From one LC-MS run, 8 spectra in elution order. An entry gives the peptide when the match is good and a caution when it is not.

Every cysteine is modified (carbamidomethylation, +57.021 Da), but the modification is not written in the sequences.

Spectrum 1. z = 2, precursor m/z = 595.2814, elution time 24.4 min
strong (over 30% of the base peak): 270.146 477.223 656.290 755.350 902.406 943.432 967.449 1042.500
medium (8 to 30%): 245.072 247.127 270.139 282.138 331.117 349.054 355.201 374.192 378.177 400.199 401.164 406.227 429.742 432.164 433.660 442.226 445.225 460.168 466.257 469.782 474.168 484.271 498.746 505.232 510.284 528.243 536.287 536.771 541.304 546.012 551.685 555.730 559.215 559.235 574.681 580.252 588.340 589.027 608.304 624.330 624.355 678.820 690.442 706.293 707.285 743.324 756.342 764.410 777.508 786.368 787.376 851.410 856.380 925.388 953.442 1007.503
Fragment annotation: 247.127 (y2) | 270.146 (b3-H2O) | 401.164 (int(GDEV)) | 484.271 (b5) | 624.330 (b7-H2O) | 902.406 (y9) | 943.432 (b10) | 1042.500 (b11)
Top hit: STVPVGTGDEVE (85%) or none of these (15%)
Calculated mass: 1188.5510 Da
Matched intensity: 22%
Bond coverage: 4 of 11
Order taken from the database: S1-V3, P4-V5, G6-E10

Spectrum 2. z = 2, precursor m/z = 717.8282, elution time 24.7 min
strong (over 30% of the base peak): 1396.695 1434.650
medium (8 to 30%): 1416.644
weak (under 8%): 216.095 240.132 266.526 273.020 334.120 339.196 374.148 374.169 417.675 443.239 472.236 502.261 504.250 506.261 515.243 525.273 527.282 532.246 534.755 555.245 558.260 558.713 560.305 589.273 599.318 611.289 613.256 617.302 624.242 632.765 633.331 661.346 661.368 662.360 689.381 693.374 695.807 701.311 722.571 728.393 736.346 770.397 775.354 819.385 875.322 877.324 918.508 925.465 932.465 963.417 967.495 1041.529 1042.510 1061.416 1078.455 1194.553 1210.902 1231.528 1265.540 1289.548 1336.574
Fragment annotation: 240.132 (b3-H2O) | 472.236 (b5) | 632.765 (y11 2+) | 736.346 (b7) | 819.385 (b8-H2O) | 932.465 (b9-H2O) | 963.417 (y8) | 1061.416 (y9-NH3) | 1078.455 (y9) | 1231.528 (b11) | 1434.650 (precursor)
Top hit: VASVDTYTLQDGK with a potassium ion in place of a proton (+37.956 Da) (unlocalised) (40%) or none of these (60%)

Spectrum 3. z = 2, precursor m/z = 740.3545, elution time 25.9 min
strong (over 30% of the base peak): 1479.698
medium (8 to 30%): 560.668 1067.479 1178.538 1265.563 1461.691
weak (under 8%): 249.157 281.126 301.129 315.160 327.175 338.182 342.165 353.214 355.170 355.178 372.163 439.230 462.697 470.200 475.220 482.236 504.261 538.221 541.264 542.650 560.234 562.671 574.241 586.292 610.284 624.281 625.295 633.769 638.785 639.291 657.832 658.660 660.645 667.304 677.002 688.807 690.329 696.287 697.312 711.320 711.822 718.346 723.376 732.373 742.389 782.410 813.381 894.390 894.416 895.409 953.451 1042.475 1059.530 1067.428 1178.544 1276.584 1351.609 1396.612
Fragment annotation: 439.230 (b4) | 504.261 (y4) | 586.292 (b5) | 624.281 (y10-H2O 2+) | 638.785 (b10 2+) | 639.291 (b10 2+ 13C) | 667.304 (b11 2+) | 894.416 (y7) | 1178.538 (y9) | 1265.563 (y10) | 1276.584 (b10) | 1479.698 (precursor)
Top hit: TLSHFFQDYHGK (80%) or none of these (20%)

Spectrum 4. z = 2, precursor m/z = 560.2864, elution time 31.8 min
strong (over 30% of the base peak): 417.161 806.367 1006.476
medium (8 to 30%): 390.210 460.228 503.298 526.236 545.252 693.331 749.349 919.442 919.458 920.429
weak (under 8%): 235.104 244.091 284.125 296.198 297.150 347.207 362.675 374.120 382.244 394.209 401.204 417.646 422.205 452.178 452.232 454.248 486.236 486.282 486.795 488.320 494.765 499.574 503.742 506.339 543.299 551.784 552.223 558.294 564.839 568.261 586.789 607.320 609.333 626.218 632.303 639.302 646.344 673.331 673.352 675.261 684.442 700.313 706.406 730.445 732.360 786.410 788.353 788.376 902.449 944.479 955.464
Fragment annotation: 284.125 (int(PAD)) | 296.198 (b3-H2O) | 390.210 (int(GGFK)) | 417.161 (y4) | 460.228 (y9 2+) | 503.742 (y10 2+) | 545.252 (y5) | 551.784 (precursor-NH3 2+) | 749.349 (y7) | 788.353 (y8-H2O) | 806.367 (y8) | 919.458 (y9) | 1006.476 (y10)
Top hit: LSIGGFKPADD (99%)
Calculated mass: 1118.5608 Da
Matched intensity: 50%
Bond coverage: 6 of 10
Protein: Phosphonates-binding protein (CCNA_00367, A0A0H3C4D8)
Species: Caulobacter vibrioides
Order taken from the database: G5-F6, P8-D11

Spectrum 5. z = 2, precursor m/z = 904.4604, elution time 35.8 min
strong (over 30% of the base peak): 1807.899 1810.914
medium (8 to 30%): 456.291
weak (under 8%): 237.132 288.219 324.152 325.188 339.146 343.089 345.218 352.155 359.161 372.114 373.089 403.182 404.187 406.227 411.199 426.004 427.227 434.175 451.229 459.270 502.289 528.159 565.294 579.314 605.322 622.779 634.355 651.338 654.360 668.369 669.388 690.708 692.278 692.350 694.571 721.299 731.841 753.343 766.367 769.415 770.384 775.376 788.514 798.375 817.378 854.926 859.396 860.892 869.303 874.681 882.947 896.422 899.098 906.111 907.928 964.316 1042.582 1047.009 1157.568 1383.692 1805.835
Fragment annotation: 237.132 (b2) | 352.155 (b3) | 451.229 (b4) | 456.291 (y4) | 651.338 (b6) | 668.369 (y6) | 766.367 (b7) | 769.415 (y7) | 817.378 (b15 2+) | 854.926 (y15 2+) | 1157.568 (y10) | 1807.899 (precursor)
Top hit: VHDVSLDCLTPDPALR (90%)
Calculated mass: 1806.8934 Da
Matched intensity: 54%
Bond coverage: 10 of 15
Protein: Pyrimidine 5'-nucleotidase family protein (CCNA_00284, A0A0H3C5K2)
Species: Caulobacter vibrioides
Order taken from the database: S5-L6, C8-L9, P11-D12, P13-L15

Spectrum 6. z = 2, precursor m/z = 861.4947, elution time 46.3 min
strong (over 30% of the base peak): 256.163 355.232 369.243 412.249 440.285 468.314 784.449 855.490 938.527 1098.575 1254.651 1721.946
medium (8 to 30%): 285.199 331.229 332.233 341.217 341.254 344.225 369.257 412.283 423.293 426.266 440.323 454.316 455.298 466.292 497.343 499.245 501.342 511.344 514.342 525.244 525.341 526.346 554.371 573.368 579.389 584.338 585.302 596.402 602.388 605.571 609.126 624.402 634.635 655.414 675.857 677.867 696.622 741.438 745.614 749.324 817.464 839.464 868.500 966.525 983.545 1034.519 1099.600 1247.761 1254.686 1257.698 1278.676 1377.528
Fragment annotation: 256.163 (b3) | 331.229 (y3) | 341.217 (int(ALVG)) | 341.254 (a4) | 355.232 (int(AGLL)) | 369.243 (b4) | 440.323 (a5) | 468.314 (b5) | 497.343 (a6) | 501.342 (y5) | 525.341 (b6) | 624.402 (b7) | 784.449 (y8) | 817.464 (y17-NH3 2+) | 855.490 (y9) | 938.527 (b10) | 966.525 (y10-NH3) | 983.545 (y10) | 1098.575 (y11) | 1254.686 (y13) | 1278.676 (b14)
Top hit: AIALVGVDQAPDAGLLAK (99%)
Calculated mass: 1720.9723 Da
Matched intensity: 52%
Bond coverage: 11 of 17
Protein: D-3-phosphoglycerate dehydrogenase (CCNA_03322, A0A0H3CCT7)
Species: Caulobacter vibrioides
Order taken from the database: A1-A3, P11-A13, L16-K18

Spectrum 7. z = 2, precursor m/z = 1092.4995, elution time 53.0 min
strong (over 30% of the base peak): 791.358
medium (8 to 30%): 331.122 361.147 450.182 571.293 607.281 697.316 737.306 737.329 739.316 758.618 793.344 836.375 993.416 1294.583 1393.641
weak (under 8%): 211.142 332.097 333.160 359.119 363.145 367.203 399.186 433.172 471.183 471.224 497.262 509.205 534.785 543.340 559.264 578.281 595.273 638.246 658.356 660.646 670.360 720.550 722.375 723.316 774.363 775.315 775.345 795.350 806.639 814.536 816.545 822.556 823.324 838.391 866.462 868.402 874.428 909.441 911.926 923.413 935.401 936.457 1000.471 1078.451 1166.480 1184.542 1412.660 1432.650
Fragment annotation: 331.122 (y3-H2O) | 450.182 (y4) | 509.205 (int(VDYM)) | 571.293 (int(PLMTQ)) | 737.306 (b6) | 791.358 (y7) | 836.375 (b7) | 923.413 (b8) | 1000.471 (y9-H2O) | 1294.583 (b11) | 1393.641 (b12)
Top hit: DIVDYMVSQDQVPLMTQSD (80%) or none of these (20%)

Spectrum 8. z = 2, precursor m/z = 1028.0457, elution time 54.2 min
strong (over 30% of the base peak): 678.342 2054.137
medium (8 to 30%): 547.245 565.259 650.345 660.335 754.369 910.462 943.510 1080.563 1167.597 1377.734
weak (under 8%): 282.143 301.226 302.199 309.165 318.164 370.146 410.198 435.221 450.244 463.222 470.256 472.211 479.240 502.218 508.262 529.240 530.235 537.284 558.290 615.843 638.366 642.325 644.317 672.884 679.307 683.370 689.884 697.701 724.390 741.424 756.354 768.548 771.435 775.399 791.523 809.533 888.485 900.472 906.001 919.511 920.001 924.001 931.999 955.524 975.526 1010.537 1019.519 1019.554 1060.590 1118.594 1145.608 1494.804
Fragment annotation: 318.164 (y3) | 547.245 (b6-H2O) | 565.259 (b6) | 650.345 (a7) | 660.335 (b7-H2O) | 678.342 (b7) | 754.369 (y7) | 775.399 (b8) | 888.485 (b9) | 910.462 (y9) | 1019.519 (precursor-NH3 2+) | 1080.563 (y11) | 1145.608 (b12) | 1167.597 (y12) | 1377.734 (y14)
Top hit: GLSSGYLPISAVGVADHIVAE (90%)
Calculated mass: 2054.0684 Da
Matched intensity: 40%
Bond coverage: 8 of 20
Protein: Acetyl ornithine aminotransferase (CCNA_03233, A0A0H3CBV1)
Species: Caulobacter vibrioides
Order taken from the database: G1-Y6, A11-V12, G13-V14, A15-I18, V19-E21

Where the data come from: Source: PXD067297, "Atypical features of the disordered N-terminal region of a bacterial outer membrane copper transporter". Sample origin: Caulobacter vibrioides NA1000. Experimental condition: strain: NA1000; medium: PYE. Proteins were subjected to digestion with trypsin. Acquisition was done on timsTOF Pro.